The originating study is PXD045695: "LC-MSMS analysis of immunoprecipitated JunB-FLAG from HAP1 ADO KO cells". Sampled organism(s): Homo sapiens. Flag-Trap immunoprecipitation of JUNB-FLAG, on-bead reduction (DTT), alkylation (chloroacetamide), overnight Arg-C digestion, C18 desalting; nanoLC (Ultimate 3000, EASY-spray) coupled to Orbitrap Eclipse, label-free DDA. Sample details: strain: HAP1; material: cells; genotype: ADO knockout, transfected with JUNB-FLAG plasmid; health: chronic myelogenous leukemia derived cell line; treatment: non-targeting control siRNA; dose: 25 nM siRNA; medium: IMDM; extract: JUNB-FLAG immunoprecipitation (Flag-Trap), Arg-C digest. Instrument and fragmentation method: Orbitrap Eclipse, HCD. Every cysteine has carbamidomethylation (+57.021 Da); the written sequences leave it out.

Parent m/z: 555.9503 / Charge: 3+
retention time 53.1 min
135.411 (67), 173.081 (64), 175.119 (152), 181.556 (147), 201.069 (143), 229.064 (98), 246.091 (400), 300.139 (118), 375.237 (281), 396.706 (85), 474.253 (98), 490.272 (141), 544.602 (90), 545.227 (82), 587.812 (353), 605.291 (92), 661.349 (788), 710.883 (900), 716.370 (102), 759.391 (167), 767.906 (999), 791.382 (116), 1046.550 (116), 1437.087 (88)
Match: MNVFNIRSVDDSLR
Confidence: secure
Modified residues: none
Precursor mass error: -0.8 ppm
Cleavages seen: 10 of 13
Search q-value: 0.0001
Species: Homo sapiens
Precursor neutral mass: 1664.829 Da
Order not fixed by the main ion series: N5-I6, S8-V9, S12-L13
Assignments:
* 175.119 = y1
* 229.064 = b2-NH3
* 246.091 = b2
* 375.237 = y3
* 474.253 = y8^2+
* 490.272 = y4
* 587.812 = y10^2+
* 605.291 = y5
* 661.349 = y11^2+
* 710.883 = y12^2+
* 759.391 = y13-NH3^2+
* 767.906 = y13^2+
* 791.382 = y7